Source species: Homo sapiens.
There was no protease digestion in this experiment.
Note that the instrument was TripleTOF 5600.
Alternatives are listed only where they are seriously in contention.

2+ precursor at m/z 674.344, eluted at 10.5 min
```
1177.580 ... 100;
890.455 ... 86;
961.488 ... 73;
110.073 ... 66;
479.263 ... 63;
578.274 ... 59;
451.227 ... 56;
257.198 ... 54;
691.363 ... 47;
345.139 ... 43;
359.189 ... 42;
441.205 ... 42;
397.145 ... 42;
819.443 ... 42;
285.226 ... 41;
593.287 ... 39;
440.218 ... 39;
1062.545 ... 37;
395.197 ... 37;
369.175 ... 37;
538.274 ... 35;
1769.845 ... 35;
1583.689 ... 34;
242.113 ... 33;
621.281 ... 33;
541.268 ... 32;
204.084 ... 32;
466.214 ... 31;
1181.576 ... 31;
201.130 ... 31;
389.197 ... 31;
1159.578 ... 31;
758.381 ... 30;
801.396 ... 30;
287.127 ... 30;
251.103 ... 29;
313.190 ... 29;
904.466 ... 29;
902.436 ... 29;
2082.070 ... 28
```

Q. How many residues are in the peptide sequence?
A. Length: 13 residues.

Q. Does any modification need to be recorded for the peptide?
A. Modifications to report: none.

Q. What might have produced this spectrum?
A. AVDTAAQISEQKS, 99%

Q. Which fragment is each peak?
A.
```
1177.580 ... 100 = y11;
890.455 ... 86 = y8;
961.488 ... 73 = y9;
110.073 ... 66 = unassigned;
479.263 ... 63 = unassigned;
578.274 ... 59 = y5;
451.227 ... 56 = unassigned;
257.198 ... 54 = unassigned;
691.363 ... 47 = y6;
345.139 ... 43 = internal SEQ;
359.189 ... 42 = unassigned;
441.205 ... 42 = unassigned;
397.145 ... 42 = unassigned;
819.443 ... 42 = y7;
285.226 ... 41 = unassigned;
593.287 ... 39 = unassigned;
440.218 ... 39 = b5-H2O;
1062.545 ... 37 = y10;
395.197 ... 37 = unassigned;
369.175 ... 37 = b4-H2O;
538.274 ... 35 = unassigned;
1769.845 ... 35 = unassigned;
1583.689 ... 34 = unassigned;
242.113 ... 33 = unassigned;
621.281 ... 33 = unassigned;
541.268 ... 32 = unassigned;
204.084 ... 32 = unassigned;
466.214 ... 31 = unassigned;
1181.576 ... 31 = unassigned;
201.130 ... 31 = unassigned;
389.197 ... 31 = unassigned;
1159.578 ... 31 = y11-H2O;
758.381 ... 30 = unassigned;
801.396 ... 30 = y7-H2O;
287.127 ... 30 = unassigned;
251.103 ... 29 = unassigned;
313.190 ... 29 = internal AQI;
904.466 ... 29 = unassigned;
902.436 ... 29 = unassigned;
2082.070 ... 28 = unassigned
```

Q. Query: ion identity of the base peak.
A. Peak m/z 1177.580 -> y11: the last 11 residues (DTAAQISEQKS), charge 1+.